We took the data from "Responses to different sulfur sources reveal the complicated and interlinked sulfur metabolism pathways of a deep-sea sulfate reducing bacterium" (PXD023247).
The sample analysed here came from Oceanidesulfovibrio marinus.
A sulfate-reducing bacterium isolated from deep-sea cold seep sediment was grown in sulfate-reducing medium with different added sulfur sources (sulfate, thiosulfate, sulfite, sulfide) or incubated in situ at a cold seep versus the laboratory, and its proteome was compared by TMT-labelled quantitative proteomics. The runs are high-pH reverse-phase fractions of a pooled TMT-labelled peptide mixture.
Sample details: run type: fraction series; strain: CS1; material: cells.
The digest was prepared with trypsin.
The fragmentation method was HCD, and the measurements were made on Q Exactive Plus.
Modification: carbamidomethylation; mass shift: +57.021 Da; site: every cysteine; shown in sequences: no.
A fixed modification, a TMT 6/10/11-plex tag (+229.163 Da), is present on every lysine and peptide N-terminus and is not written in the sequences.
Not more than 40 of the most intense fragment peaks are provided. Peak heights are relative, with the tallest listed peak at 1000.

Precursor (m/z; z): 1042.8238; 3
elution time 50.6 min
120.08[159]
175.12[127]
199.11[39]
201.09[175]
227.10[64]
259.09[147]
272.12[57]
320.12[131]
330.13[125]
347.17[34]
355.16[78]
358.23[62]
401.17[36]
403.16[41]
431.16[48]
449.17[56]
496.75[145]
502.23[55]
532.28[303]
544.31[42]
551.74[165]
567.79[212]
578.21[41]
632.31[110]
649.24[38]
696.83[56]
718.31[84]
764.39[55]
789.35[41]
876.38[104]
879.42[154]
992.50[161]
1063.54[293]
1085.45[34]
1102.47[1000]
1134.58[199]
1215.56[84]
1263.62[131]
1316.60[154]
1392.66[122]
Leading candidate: QWGYDLAAEEFGDVTIPESAGENAGDR, 99%
PTMs: only the fixed ones | Molecular formula: C133[13C]4H201N34[15N]O49 | Precursor error: +2.5 ppm | Residues whose order the peaks leave open: G3-Y4, F11-V14, P17-E18, G21-A24, G25-D26
Fragment assignments:
175.12	y1
347.17	y3
718.31	y7
789.35	y8
876.38	y9
1102.47	y11
551.74	y11(2+)
1215.56	y12
1316.60	y13
358.23	b1
544.31	b2
764.39	b4
879.42	b5
992.50	b6
1063.54	b7
1134.58	b8
1263.62	b9
1392.66	b10
1085.45	y11-NH3
199.11	internal-PE-CO
201.09	internal-AE
227.10	internal-PE
259.09	internal-EE
272.12	internal-AAE
320.12	internal-FGD
330.13	internal-AEE
401.17	internal-AAEE
449.17	internal-EFGD
120.08	Imm-F